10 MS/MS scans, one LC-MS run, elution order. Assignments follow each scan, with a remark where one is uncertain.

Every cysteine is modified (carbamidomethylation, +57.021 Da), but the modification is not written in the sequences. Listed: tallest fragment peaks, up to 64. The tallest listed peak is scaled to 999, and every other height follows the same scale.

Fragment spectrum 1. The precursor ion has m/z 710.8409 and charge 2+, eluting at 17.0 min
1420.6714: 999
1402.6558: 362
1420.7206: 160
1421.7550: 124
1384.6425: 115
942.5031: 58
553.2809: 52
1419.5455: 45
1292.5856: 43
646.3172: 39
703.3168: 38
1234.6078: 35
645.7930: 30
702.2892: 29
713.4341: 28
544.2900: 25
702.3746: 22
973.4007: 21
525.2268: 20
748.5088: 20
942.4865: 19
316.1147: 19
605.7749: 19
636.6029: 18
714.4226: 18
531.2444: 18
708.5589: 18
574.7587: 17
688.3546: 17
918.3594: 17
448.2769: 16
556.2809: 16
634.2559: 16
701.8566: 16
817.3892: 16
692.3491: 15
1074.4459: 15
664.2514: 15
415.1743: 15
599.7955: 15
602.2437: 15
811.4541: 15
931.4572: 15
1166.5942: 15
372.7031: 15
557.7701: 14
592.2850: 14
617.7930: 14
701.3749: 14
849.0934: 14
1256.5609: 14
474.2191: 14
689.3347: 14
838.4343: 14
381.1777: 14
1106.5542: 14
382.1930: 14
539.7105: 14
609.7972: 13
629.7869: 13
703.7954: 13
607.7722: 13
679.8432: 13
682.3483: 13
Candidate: EGEYNDHKTSLK
ID confidence: strong, 90%
Modifications: none
Calculated monoisotopic mass: 1419.6630 Da
Error: +3.0 ppm
Interpreted peaks:
316.1147	b3
448.2769	y4
553.2809	y9^2+
646.3172	y11^2+
713.4341	y6
942.5031	y8
973.4007	b8
1074.4459	b9
1234.6078	y10
1256.5609	b11-18
1420.6714	parent

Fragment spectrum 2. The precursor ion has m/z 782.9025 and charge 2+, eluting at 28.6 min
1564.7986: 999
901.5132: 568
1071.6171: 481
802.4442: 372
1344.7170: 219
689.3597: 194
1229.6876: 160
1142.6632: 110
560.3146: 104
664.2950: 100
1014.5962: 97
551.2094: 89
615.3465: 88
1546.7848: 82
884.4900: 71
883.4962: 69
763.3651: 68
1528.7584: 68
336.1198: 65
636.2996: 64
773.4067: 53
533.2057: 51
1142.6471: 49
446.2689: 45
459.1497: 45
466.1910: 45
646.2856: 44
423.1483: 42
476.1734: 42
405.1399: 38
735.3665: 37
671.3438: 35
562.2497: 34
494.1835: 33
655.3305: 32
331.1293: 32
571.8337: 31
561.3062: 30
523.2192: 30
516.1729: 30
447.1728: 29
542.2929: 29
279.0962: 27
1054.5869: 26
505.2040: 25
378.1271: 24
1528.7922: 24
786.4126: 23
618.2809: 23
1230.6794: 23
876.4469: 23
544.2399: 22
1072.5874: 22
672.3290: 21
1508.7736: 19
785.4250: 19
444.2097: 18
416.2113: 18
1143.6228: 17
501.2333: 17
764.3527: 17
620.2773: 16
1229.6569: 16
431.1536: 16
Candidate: GYDSAGIVLENGNKK
ID confidence: very strong, 99%
Modifications: none
Calculated monoisotopic mass: 1563.7893 Da
Error: +0.7 ppm
Protein match: Glutamine--fructose-6-phosphate aminotransferase [isomerizing] (glmS, A0A3M7L8C3)
Organism: Chryseobacterium nematophagum
Interpreted peaks:
279.0962	internal-YD
336.1198	b3
405.1399	b4-18
423.1483	b4
446.2689	y4
466.1910	a5
476.1734	b5-18
494.1835	b5
523.2192	a6
533.2057	b6-18
551.2094	b6
560.3146	y5
571.8337	y11^2+
615.3465	y12^2+
636.2996	a7
646.2856	b7-18
664.2950	b7
671.3438	y6-18
672.3290	y6-17
689.3597	y6
735.3665	a8
763.3651	b8
785.4250	y7-17
802.4442	y7
876.4469	b9
883.4962	y8-18
884.4900	y8-17
901.5132	y8
1014.5962	y9
1054.5869	y10-17
1071.6171	y10
1142.6471	y11
1229.6876	y12
1344.7170	y13
1564.7986	parent

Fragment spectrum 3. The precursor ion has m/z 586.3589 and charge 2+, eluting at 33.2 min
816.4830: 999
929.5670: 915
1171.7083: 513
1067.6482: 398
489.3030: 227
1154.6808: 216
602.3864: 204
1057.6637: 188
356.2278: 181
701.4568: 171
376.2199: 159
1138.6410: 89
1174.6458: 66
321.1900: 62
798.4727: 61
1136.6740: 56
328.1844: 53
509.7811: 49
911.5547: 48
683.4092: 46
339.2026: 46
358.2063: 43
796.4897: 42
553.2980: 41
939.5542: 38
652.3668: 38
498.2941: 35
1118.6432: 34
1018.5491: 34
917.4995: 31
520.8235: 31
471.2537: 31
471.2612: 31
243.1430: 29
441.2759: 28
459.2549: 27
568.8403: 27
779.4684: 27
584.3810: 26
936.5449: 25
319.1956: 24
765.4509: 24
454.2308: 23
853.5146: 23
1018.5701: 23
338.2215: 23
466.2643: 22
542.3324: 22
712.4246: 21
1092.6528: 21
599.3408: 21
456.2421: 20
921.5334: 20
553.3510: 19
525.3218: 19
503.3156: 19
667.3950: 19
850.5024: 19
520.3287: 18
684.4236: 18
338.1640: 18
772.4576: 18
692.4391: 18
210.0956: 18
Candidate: NKIDVILGTAK
ID confidence: very strong, 99%
Modifications: none
Calculated monoisotopic mass: 1170.6972 Da
Error: +5.1 ppm
Protein match: Dihydrolipoyl dehydrogenase (lpdA, A0A3M7TG06)
Organism: Chryseobacterium nematophagum
Interpreted peaks:
243.1430	b2
319.1956	y3
328.1844	internal-IDV
338.2215	b3-18
339.2026	b3-17
356.2278	b3
358.2063	y4-18
376.2199	y4
454.2308	b4-17
471.2537	b4
489.3030	y5
520.3287	y10-18^2+
520.8235	y10-17^2+
553.2980	b5-17
584.3810	y6-18
602.3864	y6
683.4092	b6
684.4236	y7-17
701.4568	y7
779.4684	b7-17
796.4897	b7
798.4727	y8-18
816.4830	y8
853.5146	b8
911.5547	y9-18
929.5670	y9
936.5449	b9-18
1057.6637	y10
1171.7083	parent

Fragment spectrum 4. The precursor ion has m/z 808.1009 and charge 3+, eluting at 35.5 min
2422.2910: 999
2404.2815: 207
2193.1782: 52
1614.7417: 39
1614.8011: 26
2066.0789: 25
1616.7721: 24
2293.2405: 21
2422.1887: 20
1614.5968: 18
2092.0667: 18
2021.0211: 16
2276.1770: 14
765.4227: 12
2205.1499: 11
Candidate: EVKEELGKNILTHEDVDAAIAK
ID confidence: strong, 90%
Modifications: none
Calculated monoisotopic mass: 2421.2751 Da
Error: +2.4 ppm
Protein match: Large ribosomal subunit protein bL21 (rplU, A0A3M7LDR0)
Organism: Chryseobacterium nematophagum
Interpreted peaks:
2021.0211	b18
2066.0789	y19
2092.0667	b19
2205.1499	b20
2276.1770	b21
2293.2405	y21
2422.2910	parent

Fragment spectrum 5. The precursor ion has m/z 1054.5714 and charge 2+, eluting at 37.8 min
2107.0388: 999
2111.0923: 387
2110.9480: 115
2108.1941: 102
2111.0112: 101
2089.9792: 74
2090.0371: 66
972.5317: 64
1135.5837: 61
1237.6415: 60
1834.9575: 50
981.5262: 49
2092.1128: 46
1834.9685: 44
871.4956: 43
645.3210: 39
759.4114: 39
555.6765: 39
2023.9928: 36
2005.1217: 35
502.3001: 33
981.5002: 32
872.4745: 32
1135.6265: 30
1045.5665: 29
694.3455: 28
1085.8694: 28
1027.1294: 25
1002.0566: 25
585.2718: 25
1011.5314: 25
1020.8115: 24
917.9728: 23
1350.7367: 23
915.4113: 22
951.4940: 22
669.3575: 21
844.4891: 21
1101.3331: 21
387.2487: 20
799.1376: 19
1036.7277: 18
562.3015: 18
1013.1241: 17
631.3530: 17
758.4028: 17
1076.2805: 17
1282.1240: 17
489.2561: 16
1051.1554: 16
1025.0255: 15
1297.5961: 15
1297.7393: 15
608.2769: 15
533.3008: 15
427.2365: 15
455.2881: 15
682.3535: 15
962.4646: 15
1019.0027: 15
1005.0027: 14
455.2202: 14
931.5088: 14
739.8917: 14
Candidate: SGKKEDILTYETLQNLQK
ID confidence: strong, 90%
Modifications: none
Calculated monoisotopic mass: 2107.1161 Da
Error: +5.8 ppm
Protein match: Ribosome-binding ATPase YchF (ychF, A0A3M7TI02)
Organism: Chryseobacterium nematophagum
Interpreted peaks:
502.3001	y4
645.3210	b6
739.8917	b13^2+
758.4028	b7
844.4891	y7
871.4956	b8
972.5317	b9
981.5002	b17^2+
1002.0566	y17-18^2+
1045.5665	parent-18^2+
1135.5837	b10
1237.6415	y10
1350.7367	y11

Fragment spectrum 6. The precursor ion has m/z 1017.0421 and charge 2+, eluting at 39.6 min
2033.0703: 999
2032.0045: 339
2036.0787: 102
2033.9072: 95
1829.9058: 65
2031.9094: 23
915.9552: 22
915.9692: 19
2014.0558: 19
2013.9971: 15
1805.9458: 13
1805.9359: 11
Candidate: NIITPDKENAVALGTSSFR
ID confidence: weak, 60%
Interpreted peaks:
1805.9359	y17
2033.0703	parent

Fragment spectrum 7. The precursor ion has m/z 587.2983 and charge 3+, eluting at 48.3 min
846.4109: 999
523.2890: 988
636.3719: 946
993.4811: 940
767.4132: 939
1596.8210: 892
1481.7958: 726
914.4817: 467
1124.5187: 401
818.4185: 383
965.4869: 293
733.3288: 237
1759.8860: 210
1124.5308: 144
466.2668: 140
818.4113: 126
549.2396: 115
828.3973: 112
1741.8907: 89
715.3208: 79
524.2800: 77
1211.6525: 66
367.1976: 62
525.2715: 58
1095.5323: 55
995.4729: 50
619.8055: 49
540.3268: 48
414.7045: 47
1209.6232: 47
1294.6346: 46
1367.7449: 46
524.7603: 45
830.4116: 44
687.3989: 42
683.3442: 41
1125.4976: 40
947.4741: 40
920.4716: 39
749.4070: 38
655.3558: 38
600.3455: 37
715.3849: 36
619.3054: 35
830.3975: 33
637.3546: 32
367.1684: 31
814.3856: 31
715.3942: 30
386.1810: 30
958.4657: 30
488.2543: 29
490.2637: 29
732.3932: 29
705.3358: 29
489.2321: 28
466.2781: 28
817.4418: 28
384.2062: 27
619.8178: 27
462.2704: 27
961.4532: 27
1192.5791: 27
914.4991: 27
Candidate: YDNRPSLFMLGVGYK
ID confidence: very strong, 99%
Modifications: none
Calculated monoisotopic mass: 1758.8763 Da
Error: -1.8 ppm
Interpreted peaks:
367.1684	b6^2+
367.1976	y3
384.2062	y7^2+
386.1810	internal-DNR
414.7045	b7-18^2+
466.2668	y4
523.2890	y5
549.2396	b4
619.3054	b10^2+
619.8055	b10^2+ isotope
636.3719	y6
705.3358	a6
715.3208	b6-18
732.3932	y13-18^2+
733.3288	b6
767.4132	y7
818.4185	a7
828.3973	b7-18
846.4109	b7
914.4817	y8
965.4869	a8
993.4811	b8
1124.5187	b9
1211.6525	y11
1294.6346	b11
1367.7449	y12
1481.7958	y13
1596.8210	y14
1759.8860	parent

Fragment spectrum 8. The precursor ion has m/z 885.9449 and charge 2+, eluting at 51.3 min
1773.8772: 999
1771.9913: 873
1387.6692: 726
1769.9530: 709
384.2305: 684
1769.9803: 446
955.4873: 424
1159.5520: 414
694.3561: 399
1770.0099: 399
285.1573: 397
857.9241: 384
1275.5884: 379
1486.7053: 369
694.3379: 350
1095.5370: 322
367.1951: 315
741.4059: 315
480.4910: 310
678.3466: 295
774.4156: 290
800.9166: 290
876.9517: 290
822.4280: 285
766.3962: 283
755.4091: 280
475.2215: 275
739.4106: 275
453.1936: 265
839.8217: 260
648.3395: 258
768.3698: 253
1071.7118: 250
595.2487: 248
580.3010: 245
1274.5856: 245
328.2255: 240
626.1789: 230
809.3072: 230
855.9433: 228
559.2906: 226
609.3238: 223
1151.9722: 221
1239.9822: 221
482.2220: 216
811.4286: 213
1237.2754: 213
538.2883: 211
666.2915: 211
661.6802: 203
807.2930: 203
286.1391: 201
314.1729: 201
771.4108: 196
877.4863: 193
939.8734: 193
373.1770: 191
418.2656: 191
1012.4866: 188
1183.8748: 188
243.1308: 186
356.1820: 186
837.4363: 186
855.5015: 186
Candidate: NGIVLDYTEDIVEYK
ID confidence: strong, 90%
Modifications: none
Calculated monoisotopic mass: 1769.8723 Da
Error: +1.6 ppm
Protein match: glycine dehydrogenase (aminomethyl-transferring) (gcvP, A0A3M7TGG4)
Organism: Chryseobacterium nematophagum
Interpreted peaks:
285.1573	b3
367.1951	b4-17
384.2305	b4
538.2883	y4
694.3379	y11^2+
766.3962	y6
876.9517	parent-18^2+
1159.5520	y9
1274.5856	y10
1275.5884	y10 isotope
1387.6692	y11

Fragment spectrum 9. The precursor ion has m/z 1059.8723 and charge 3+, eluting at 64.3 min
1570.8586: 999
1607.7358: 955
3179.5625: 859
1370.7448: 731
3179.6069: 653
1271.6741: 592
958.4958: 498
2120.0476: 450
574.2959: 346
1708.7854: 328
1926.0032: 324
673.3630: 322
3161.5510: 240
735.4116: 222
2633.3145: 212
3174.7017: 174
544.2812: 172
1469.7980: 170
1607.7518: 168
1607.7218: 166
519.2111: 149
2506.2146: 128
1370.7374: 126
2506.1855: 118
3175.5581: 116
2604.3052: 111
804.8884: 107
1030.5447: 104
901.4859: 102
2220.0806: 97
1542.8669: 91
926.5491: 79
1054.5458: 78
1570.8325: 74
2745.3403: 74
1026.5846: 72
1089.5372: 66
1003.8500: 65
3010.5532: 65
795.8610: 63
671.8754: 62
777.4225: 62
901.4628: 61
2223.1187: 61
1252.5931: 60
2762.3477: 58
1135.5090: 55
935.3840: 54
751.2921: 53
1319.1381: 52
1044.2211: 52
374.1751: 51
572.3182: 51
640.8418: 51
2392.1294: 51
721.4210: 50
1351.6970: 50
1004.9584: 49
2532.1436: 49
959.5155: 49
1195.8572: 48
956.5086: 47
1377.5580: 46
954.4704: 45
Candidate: AVIMEPIM[Oxidation]KLEVVTPEEYMGDIVGDLNR
ID confidence: strong, 90%
Modifications: oxidation on M8
Calculated monoisotopic mass: 3176.5807 Da
Error: +4.5 ppm
Protein match: Elongation factor G (fusA, A0A3M7LG00)
Organism: Chryseobacterium nematophagum
Interpreted peaks:
374.1751	internal-IME
519.2111	internal-PEEY
544.2812	b5
574.2959	y5
673.3630	y6
735.4116	b13^2+
777.4225	b14-17^2+
795.8610	y14-17^2+
958.4958	y9
1089.5372	y10
1252.5931	y11
1271.6741	b11
1370.7448	b12
1469.7980	b13
1542.8669	a14
1570.8586	b14
1607.7358	y14
1708.7854	y15
1926.0032	b17
2220.0806	b19
2392.1294	b21
2604.3052	b23
2745.3403	y24-18

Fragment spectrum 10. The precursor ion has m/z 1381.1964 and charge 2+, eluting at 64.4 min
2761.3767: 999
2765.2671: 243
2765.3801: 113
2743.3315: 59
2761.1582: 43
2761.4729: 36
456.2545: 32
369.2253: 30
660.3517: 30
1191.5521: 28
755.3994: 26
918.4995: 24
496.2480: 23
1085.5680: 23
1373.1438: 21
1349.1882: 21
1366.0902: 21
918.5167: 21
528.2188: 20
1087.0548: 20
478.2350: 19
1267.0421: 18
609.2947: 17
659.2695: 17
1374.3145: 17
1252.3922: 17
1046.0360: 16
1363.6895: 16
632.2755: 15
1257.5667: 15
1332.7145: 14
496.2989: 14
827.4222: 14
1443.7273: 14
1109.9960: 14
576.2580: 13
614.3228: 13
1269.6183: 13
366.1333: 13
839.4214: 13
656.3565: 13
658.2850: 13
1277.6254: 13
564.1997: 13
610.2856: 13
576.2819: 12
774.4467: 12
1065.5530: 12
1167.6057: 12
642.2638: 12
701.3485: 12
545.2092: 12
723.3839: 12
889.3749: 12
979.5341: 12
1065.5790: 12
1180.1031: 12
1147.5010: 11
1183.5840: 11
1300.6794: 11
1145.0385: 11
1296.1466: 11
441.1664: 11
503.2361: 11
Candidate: IGM[Oxidation]GTNSPDPSAILDLTSTTLGFSPPR
ID confidence: weak, 60%
Interpreted peaks:
369.2253	y3
456.2545	y4
659.2695	b7-18
660.3517	y6
889.3749	b9
1257.5667	b13
1296.1466	y25^2+
1349.1882	parent-64^2+
2761.3767	parent

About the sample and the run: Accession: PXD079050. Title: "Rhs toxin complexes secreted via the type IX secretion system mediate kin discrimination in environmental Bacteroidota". The analysed material came from Chryseobacterium nematophagum. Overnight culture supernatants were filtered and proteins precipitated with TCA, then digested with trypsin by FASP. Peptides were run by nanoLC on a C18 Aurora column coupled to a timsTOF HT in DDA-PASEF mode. The sample: material: culture supernatant (secreted proteins); time: overnight culture; extract: TCA precipitation. Protease used: trypsin. The instrument in this experiment was timsTOF HT.